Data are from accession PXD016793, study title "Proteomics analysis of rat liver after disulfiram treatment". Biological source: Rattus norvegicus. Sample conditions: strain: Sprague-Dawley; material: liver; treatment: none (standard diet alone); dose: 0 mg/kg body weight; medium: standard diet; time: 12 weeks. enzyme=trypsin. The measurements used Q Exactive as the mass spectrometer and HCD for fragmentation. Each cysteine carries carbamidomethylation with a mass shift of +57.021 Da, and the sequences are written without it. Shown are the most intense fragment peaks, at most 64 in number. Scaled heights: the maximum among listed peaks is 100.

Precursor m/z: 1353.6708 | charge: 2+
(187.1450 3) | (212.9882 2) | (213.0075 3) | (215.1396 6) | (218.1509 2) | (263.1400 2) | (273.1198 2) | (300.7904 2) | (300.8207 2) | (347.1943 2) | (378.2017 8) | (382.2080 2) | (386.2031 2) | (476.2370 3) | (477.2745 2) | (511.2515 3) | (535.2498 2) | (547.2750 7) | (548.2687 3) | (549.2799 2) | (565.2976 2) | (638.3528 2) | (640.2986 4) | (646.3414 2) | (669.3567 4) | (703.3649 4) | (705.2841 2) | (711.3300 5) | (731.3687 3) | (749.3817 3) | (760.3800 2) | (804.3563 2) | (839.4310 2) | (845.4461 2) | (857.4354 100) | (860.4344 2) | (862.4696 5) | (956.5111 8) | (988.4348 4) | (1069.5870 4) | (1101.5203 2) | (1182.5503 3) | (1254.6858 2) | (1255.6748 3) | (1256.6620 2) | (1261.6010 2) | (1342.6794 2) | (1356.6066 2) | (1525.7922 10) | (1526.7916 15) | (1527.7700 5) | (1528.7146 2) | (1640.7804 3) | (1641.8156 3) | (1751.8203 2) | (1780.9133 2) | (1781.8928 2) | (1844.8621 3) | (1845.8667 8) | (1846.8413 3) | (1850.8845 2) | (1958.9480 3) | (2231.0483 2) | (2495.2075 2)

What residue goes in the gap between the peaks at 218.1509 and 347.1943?
A residue mass of 129.0426, that of glutamate (E), matches the observed gap of 129.0434.

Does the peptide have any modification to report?
Yes, the following: oxidation on M10.

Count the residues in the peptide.
It contains 27 residues.

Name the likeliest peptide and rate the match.
TIYVSGQIGM[Oxidation]DPSSGQLVPGGVAEEAK
Reliability: 99%

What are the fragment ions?
  187.1450 a2
  215.1396 b2
  218.1509 y2
  263.1400 internal-YV
  273.1198 internal-SGQ
  347.1943 y3
  378.2017 b3
  382.2080 internal-PGGVA
  386.2031 internal-SGQI
  476.2370 y4
  477.2745 b4
  511.2515 internal-PGGVAE
  547.2750 y5
  646.3414 y6
  703.3649 y7
  731.3687 b7-H2O
  749.3817 b7
  760.3800 y8
  839.4310 y9-H2O
  845.4461 b8-NH3
  857.4354 y9
  862.4696 b8
  956.5111 y10
  1069.5870 y11
  1254.6858 y13
  1261.6010 b12-NH3
  1525.7922 y16
  1526.7916 y16 iso1
  1844.8621 y19

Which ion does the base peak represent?
The annotation at m/z 857.4354 is y9, which stands for the last 9 residues (PGGVAEEAK), charge 1+.

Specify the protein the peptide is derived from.
2-iminobutanoate/2-iminopropanoate deaminase (Rida, P52759), residues 30 to 56; the same sequence is also encoded elsewhere (other genes: 1).

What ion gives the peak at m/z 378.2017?
The signal at m/z 378.2017 corresponds to b3, namely the first 3 residues (TIY), charge 1+.